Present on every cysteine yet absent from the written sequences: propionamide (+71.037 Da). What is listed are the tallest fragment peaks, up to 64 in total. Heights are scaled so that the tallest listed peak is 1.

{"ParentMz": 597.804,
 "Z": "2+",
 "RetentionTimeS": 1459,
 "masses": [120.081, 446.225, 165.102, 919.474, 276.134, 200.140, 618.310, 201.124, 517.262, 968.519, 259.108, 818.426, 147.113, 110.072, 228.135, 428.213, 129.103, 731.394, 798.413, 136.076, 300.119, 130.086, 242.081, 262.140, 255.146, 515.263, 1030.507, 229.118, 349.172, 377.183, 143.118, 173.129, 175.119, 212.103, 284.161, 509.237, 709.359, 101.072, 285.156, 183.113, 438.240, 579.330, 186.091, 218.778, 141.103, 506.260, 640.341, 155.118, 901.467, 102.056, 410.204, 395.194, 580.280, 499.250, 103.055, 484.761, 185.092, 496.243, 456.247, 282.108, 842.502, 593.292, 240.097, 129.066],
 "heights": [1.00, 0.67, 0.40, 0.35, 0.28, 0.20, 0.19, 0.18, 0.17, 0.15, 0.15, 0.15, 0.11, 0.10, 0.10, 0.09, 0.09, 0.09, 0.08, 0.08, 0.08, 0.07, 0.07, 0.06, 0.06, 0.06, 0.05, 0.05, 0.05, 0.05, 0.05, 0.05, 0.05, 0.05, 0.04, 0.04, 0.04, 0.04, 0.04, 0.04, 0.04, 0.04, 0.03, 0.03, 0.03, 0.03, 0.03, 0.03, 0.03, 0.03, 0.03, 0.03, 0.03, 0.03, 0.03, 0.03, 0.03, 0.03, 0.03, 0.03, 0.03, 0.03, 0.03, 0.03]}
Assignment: FQTSLTAPSDK - 0.99
Calculated mass: 1193.5928 Da | Intensity explained: 66% | Order not shown by the fragments: F1-Q2
Fragment ions:
* 101.072 = Imm-Q
* 120.081 = Imm-F
* 129.103 = y(1)-H2O
* 130.086 = y(1)-NH3
* 147.113 = y(1)
* 173.129 = int. SL-CO
* 183.113 = int. SL-H2O
* 185.092 = int. PS
* 201.124 = int. SL
* 259.108 = b(2)-NH3
* 262.140 = y(2)
* 276.134 = b(2)
* 282.108 = int. PSD-H2O
* 300.119 = int. PSD
* 349.172 = y(3)
* 377.183 = b(3)
* 428.213 = y(4)-H2O
* 446.225 = y(4)
* 499.250 = y(5)-H2O
* 515.263 = y(10)-H2O++
* 517.262 = y(5)
* 618.310 = y(6)
* 731.394 = y(7)
* 818.426 = y(8)
* 901.467 = y(9)-H2O
* 919.474 = y(9)
* 1030.507 = y(10)-NH3
Another precursor seems to contribute: NIGISAHIDAGK (2+), giving b(2) 228.135, b(3) 285.156, y(6) 640.341, y(8) 798.413, y(10) 968.519

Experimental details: The proteins underwent trypsin digestion. Source instrument: Q Exactive.